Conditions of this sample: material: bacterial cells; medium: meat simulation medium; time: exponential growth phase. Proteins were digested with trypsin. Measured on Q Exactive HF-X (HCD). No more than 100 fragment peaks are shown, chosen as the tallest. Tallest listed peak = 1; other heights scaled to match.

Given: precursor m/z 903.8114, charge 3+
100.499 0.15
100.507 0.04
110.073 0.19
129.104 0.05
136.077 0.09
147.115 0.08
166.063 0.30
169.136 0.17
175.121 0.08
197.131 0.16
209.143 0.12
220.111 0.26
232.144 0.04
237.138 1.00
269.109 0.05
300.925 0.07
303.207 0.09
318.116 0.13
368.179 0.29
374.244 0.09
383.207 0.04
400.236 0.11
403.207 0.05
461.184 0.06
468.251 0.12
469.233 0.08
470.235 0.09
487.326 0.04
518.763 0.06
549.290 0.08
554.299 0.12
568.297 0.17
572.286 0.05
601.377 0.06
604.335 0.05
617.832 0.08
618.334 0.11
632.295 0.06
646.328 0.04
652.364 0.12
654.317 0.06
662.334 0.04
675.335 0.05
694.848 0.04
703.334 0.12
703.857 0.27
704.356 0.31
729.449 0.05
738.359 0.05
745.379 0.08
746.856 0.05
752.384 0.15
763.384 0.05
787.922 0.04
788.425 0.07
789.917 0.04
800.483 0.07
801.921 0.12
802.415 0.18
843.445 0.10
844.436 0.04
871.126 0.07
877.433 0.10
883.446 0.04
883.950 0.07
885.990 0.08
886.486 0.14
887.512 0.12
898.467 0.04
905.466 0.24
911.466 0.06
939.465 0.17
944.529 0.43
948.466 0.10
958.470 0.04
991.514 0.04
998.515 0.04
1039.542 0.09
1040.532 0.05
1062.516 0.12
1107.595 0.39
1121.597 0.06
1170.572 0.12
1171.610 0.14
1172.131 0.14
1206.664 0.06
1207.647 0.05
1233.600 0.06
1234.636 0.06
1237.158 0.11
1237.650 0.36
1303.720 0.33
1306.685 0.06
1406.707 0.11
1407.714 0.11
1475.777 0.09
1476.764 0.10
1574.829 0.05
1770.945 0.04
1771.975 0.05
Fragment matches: 237.138 b2, 944.529 y10, 1107.595 y11, 1303.720 y13, 704.356 b13^2 13C, 368.179 b3, 703.857 b13^2, 110.073 immonium H, 169.136 int PV-28, 568.297 b10^2, 939.465 b8, 197.131 int PV, 752.384 b14^2, 886.486 y18^2 13C, 554.299 y11^2, 468.251 int PVVGD, 652.364 y13^2, 801.921 b15^2, 209.143 a2, 887.512 y9, 1237.158 y24^2, 1407.714 b13 13C, 1406.707 b13, 618.334 b11^2 13C, 470.235 b8^2, 1475.777 y15, 136.077 immonium Y, 374.244 y4, 303.207 y3, 147.115 y1, 885.990 y18^2, 469.233 b4, 617.832 b11^2, 745.379 b6, 883.950 b16^2 13C, 911.466 a8, 518.763 b9^2, 601.377 y6, 632.295 b5, 1206.664 y12, 269.109 int HM, 1574.829 y16, 129.104 y1-18, 487.326 y5, 694.848 b13-18^2, 883.446 b16^2, 1770.945 y18, 787.922 y16^2
Suggested sequence: VHMTYIGHPVVGDPVYGSAQNLAGVK
Posterior probability: 0.99
Mods: none | Monoisotopic mass: 2708.3745 Da | Backbone bonds with an ion: 19 of 25 | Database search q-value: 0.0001 | Observed mass: 2708.412 Da | Order taken from the database: V1-H2, G7-H8, G12-D13, S18-Q20, G24-V25